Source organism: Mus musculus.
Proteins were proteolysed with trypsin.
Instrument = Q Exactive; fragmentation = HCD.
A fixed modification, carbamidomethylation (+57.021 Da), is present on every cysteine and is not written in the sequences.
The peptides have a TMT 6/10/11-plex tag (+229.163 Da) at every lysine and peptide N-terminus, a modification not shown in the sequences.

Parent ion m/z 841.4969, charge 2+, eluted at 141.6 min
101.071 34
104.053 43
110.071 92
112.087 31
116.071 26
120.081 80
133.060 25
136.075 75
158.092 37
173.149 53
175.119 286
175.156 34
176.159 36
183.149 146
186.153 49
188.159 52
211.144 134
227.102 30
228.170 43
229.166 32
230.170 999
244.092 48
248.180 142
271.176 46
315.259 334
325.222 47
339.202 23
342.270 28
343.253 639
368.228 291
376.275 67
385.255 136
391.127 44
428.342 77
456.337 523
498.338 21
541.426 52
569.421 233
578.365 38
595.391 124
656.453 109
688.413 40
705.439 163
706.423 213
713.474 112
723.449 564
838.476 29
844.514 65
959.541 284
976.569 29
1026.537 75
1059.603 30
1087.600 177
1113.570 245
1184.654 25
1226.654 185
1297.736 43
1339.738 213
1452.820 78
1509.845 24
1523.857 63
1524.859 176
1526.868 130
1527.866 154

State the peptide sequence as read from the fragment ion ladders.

The precursor appears at m/z 841.4969 with charge 2+; its neutral mass is 1680.979 Da.

The y series goes from the C-terminus, and its starting value is water plus a proton (19.018):
y1 175.119: +156.101 = R
y3 385.255: +210.136 = a gap that may be L/I + P (this step gives no order)
y4 498.338: +113.083 = L/I
y5 595.391: +97.053 = P
y6 723.449: +128.058 = Q
y7 838.476: +115.027 = D
y9 1026.537: +188.061 = a gap that may be G + M, or S + T (this step gives no order)
y10 1113.570: +87.033 = S
y11 1226.654: +113.084 = L/I
y12 1339.738: +113.084 = L/I
Taking the last y ion from MH+ leaves 342.25 = L/I with the terminal +229.16

b ions in order from the N-terminus, measured from a proton (1.007):
b1 343.253: +342.246 = L/I with the terminal +229.16
b2 456.337: +113.084 = L/I
b3 569.421: +113.084 = L/I
b4 656.453: +87.032 = S
b5 713.474: +57.021 = G
b6 844.514: +131.040 = M
b7 959.541: +115.027 = D
b8 1087.600: +128.059 = Q
b9 1184.654: +97.054 = P
b10 1297.736: +113.082 = L/I
From the last b ion to the whole peptide (MH+, less water): 366.24 = a gap of unknown composition

The steps fix LLLSGMDQPL[210.136 Da]R, where a mass stands for residues that they leave open. I and L are not distinguished.

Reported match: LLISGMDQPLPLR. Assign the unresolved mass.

PL weighs 210.137, for the gap of 210.136.
Total: 1680.980 Da calculated, 1680.979 Da from the precursor.

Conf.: almost certain
Fragment annotation:
101.071  Q immonium
104.053  M immonium
112.087  R-NH3 immonium
158.092  y1-NH3
175.119  y1
183.149  internal PL-CO
211.144  internal PL
230.170  intact tag
244.092  internal DQ
271.176  y2-NH3
315.259  a1
339.202  internal QPL
343.253  b1
368.228  y3-NH3
385.255  y3
391.127  internal SGMD
428.342  a2
456.337  b2
498.338  y4
541.426  a3
569.421  b3
578.365  y5-NH3
595.391  y5
656.453  b4
706.423  y6-NH3
713.474  b5
723.449  y6
838.476  y7
844.514  b6
959.541  b7
1026.537  y9
1059.603  a8
1087.600  b8
1113.570  y10
1184.654  b9
1226.654  y11
1297.736  b10
1339.738  y12